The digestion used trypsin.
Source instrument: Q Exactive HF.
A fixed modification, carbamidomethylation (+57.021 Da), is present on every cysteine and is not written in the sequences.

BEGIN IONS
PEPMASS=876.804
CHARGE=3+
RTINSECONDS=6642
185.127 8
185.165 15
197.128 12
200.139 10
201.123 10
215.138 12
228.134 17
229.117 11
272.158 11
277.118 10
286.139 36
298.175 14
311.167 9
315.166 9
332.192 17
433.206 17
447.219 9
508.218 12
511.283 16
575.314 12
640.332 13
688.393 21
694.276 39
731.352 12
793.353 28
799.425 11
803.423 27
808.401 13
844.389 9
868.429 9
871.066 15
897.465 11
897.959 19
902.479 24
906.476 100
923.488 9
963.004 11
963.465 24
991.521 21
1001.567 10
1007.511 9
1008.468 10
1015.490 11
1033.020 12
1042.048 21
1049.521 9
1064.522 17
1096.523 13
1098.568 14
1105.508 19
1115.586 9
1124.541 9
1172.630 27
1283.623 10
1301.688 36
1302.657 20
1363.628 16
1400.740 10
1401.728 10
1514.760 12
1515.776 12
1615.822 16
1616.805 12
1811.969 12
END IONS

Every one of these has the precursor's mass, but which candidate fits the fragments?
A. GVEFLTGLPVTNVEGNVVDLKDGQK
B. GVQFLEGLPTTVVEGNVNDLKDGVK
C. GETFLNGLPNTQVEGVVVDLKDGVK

A. Totals of matched b and y ions: 20 for A, 1 for B and 0 for C.

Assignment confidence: 99%
Ions assigned: 197.128 is int. PV, 201.123 is int. VT, 215.138 is int. LT, 229.117 is int. VE, 272.158 is int. LTG, 277.118 is int. EF, 286.139 is b3, 298.175 is int. PVT, 315.166 is y3-17, 332.192 is y3, 433.206 is b4, 447.219 is y4, 511.283 is int. PVTNV, 575.314 is y5, 640.332 is int. PVTNVE, 688.393 is y6, 799.425 is b8-18, 803.423 is y7, 897.465 is y17-18^2+, 897.959 is y17-17^2+, 902.479 is y8, 906.476 is y17^2+, 963.004 is y18^2+, 991.521 is y19^2+, 1001.567 is y9, 1042.048 is y20^2+, 1098.568 is y10-17, 1115.586 is y10, 1172.630 is y11, 1301.688 is y12, 1400.740 is y13, 1514.760 is y14, 1515.776 is y14 isotope, 1615.822 is y15, 1811.969 is y17